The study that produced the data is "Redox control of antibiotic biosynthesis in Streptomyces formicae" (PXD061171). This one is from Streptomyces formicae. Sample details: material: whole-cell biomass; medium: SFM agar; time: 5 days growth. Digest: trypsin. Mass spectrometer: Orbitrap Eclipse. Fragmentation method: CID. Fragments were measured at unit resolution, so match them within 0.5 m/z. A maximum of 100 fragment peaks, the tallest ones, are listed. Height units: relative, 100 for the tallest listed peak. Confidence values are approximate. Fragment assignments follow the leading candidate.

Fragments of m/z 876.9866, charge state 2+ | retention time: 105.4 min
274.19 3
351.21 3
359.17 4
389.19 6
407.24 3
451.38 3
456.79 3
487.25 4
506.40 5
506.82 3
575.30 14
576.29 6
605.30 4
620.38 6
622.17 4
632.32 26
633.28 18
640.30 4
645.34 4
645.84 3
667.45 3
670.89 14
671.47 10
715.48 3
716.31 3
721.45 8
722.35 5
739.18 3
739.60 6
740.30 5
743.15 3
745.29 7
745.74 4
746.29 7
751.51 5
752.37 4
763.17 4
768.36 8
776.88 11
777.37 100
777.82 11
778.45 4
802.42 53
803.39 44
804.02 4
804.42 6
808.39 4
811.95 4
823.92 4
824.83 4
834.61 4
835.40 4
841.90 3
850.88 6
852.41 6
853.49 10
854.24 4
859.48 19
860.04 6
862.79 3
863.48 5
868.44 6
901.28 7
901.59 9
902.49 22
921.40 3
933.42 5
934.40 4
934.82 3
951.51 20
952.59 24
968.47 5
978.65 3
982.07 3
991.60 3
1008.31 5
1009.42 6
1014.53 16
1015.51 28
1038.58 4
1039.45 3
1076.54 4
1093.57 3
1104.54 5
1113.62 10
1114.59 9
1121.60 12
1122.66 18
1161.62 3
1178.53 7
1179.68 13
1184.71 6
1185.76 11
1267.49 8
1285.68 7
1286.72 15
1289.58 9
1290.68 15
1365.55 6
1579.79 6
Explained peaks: 777.37 y15++, 802.42 y7, 632.32 y5, 951.51 b10, 1014.53 y9, 575.30 y4, 1121.60 b12, 1113.62 y10, 901.59 y8, 1114.59 y10 isotope, 721.45 b8-H2O, 745.29 y6, 1285.68 y12, 389.19 y3, 576.29 y4 isotope, 852.41 b9, 1184.71 y11, 933.42 b10-H2O, 640.30 b7, 934.40 b10-H2O isotope, 274.19 y2
Putative peptide: EAPGLTAVLVGLGWDVR
Confidence: 99%
Modified residues: none
Elemental formula: C80H129N21O23
Calculated monoisotopic mass: 1751.9570 Da
Precursor error: +0.9 ppm
Intensity explained: 37%
Observed mass: 1751.959 Da